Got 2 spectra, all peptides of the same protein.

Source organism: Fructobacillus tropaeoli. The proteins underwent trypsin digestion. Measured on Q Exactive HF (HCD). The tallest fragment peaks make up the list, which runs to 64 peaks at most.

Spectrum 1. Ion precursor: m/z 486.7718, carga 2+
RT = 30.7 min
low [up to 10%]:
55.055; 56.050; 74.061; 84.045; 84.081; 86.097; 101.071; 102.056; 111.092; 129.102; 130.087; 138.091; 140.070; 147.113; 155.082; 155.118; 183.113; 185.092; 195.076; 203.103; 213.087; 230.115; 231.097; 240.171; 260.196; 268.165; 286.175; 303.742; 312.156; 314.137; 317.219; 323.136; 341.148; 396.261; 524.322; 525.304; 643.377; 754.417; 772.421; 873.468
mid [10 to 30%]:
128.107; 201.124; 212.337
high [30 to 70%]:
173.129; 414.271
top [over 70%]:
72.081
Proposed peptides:
1. VTETQPGIK (99%)
Ions assigned: 72.081 is Imm-V | 414.271 is y4 | 173.129 is a2 | 201.124 is b2 | 183.113 is b2-H2O | 643.377 is y6 | 74.061 is Imm-T | 203.103 is internal-TE-CO | 772.421 is y7 | 231.097 is internal-TE | 147.113 is y1 | 102.056 is Imm-E | 268.165 is internal-PGI | 155.082 is internal-PG | 525.304 is y5-NH3 | 101.071 is Imm-Q | 213.087 is internal-TE-H2O | 312.156 is b3-H2O | 317.219 is y3 | 230.115 is internal-TQ | 84.045 is Imm-E-H2O | 873.468 is y8 | 396.261 is y4-H2O | 86.097 is Imm-L/I | 129.102 is y1-H2O | 260.196 is y2 | 130.087 is y1-NH3 | 84.081 is Imm-K-NH3

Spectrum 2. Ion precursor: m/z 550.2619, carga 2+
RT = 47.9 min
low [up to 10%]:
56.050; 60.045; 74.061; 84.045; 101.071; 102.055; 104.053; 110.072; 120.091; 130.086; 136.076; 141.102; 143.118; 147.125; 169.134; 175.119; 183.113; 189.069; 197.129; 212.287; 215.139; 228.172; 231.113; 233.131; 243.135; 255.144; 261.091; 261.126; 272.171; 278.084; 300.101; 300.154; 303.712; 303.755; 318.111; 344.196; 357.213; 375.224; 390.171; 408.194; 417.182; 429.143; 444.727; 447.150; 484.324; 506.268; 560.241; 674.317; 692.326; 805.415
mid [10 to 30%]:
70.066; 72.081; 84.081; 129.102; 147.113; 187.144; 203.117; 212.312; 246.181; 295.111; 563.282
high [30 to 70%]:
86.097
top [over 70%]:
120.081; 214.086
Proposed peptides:
1. FM(+15.99)LEGMEVK (99%)
Ions assigned: 120.081 is Imm-F | 86.097 is Imm-L/I | 72.081 is Imm-V | 147.113 is y1 | 129.102 is y1-H2O | 295.111 is b2 | 246.181 is y2 | 84.081 is Imm-K-NH3 | 563.282 is y5 | 231.113 is b2-CH4SO | 130.086 is y1-NH3 | 805.415 is y7 | 318.111 is internal-EGM | 692.326 is y6 | 84.045 is Imm-E-H2O | 102.055 is Imm-E | 215.139 is internal-LE-CO | 300.154 is internal-LEG | 233.131 is internal-M(+15.99)L-CO | 357.213 is y3-H2O | 375.224 is y3 | 408.194 is b3 | 243.135 is internal-LE | 189.069 is internal-GM | 104.053 is Imm-M | 390.171 is internal-M(+15.99)LE | 261.091 is internal-ME | 344.196 is b3-CH4SO | 300.101 is internal-EGM-H2O | 228.172 is y2-H2O | 674.317 is y6-H2O | 506.268 is y4 | 417.182 is internal-GMEV | 261.126 is internal-M(+15.99)L

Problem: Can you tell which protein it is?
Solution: Elongation factor P (efp, A0A3F3H0B9).

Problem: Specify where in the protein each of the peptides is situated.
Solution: FMLEGMEVK (105-113), VTETQPGIK (134-142).

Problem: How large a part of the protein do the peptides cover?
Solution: The covered part amounts to 18 of 186 residues (10%).